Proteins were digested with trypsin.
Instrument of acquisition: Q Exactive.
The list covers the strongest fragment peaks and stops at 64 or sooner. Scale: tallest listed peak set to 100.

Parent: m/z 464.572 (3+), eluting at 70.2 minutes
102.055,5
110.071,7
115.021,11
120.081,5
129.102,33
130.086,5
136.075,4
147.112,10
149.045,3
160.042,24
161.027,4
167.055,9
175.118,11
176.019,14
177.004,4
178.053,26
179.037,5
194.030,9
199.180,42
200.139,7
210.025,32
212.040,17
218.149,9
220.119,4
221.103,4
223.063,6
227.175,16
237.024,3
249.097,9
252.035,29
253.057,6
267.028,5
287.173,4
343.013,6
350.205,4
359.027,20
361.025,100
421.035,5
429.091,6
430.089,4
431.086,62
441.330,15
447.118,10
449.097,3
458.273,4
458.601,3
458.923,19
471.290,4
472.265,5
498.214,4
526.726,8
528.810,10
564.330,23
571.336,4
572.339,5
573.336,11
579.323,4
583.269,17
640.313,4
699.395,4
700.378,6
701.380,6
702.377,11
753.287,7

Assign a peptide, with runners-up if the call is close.
#1 LLLGNKC(+57.02)DMEAK 0.99

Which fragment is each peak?
102.06 imm E | 129.10 y1-H2O | 130.09 y1-NH3 | 147.11 y1 | 199.18 a2 | 200.14 y2-H2O | 218.15 y2 | 227.18 b2 | 498.21 y8++ | 526.73 y9++ | 583.27 y10++ | 753.29 y6

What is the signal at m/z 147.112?
m/z 147.112 is assigned as y1, that is, the last residue (K), charge 1+.

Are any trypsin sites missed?
The count is 1, after K6.